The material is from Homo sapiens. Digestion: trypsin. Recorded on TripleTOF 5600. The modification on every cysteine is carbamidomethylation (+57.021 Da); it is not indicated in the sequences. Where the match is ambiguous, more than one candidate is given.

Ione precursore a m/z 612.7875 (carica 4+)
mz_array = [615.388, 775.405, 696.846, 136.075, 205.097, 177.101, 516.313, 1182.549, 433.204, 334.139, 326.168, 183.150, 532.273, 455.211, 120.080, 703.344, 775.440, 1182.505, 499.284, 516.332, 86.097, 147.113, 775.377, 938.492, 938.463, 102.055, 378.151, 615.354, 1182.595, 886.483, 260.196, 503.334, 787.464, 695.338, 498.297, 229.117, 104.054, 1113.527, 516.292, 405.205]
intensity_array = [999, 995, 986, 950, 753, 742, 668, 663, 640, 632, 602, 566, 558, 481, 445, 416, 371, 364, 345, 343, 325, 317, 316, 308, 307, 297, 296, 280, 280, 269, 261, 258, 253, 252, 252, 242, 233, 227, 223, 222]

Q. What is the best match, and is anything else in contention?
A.
- GFEVVYMTEPIDEYCVQQLK: 99%

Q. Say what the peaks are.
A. 86.097 is immonium L/I | 102.055 is immonium E | 104.054 is immonium M | 120.080 is immonium F | 136.075 is immonium Y | 147.113 is y1 | 177.101 is a2 | 205.097 is b2 | 229.117 is int. EV | 260.196 is y2 | 326.168 is int. PID | 334.139 is b3 | 433.204 is b4 | 455.211 is int. EPID | 499.284 is y4-NH3 | 516.313 is y4 | 532.273 is b5 | 615.388 is y5 | 695.338 is b6 | 696.846 is y11²⁺ | 775.405 is y6 | 938.463 is y7 | 1113.527 is y18-H2O²⁺ | 1182.549 is y9

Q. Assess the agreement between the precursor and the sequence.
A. With a calculated m/z of 612.7920, the error comes to -7.3 ppm.

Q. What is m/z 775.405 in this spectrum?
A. The peak at m/z 775.405 is assigned to y6, which represents the last 6 residues (CVQQLK), charge 1+.

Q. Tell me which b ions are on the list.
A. b2, b3, b4, b5 and b6.

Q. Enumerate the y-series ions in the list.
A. y1, y2, y4, y5, y6, y7, y9 and y11.